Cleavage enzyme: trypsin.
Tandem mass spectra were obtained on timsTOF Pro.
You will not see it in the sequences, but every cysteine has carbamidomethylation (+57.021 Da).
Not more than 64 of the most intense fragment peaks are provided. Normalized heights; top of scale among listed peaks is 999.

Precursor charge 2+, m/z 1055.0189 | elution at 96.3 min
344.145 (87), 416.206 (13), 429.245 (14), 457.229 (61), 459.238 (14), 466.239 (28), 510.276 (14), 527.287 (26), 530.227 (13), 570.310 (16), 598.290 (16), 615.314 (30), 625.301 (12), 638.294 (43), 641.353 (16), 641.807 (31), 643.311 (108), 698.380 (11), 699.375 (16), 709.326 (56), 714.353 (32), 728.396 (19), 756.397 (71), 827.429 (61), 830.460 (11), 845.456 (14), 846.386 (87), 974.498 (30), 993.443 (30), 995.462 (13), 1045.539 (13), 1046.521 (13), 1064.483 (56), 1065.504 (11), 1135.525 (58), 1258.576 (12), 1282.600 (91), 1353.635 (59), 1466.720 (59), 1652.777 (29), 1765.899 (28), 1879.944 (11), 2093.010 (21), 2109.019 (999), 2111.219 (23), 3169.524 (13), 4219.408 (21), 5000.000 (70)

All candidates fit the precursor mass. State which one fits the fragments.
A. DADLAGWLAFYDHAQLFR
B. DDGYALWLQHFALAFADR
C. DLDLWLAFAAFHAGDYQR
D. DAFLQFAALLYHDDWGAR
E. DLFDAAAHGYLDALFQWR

It is C, DLDLWLAFAAFHAGDYQR. b and y ions matched in the spectrum: 0 for A, 1 for B, 20 for C, 0 for D and 0 for E.

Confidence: 99%
Fragment annotation:
y3: 466.239
y5: 638.294
y6: 709.326
y7: 846.386
y8: 993.443
y9: 1064.483
y10: 1135.525
y11: 1282.600
y11 2+: 641.807
y12: 1353.635
y13: 1466.720
y14: 1652.777
y15: 1765.899
b3: 344.145
b4: 457.229
b5: 643.311
b6: 756.397
b7: 827.429
b8: 974.498
b9: 1045.539
b5-H2O: 625.301
a5: 615.314
a6: 728.396
prec: 2109.019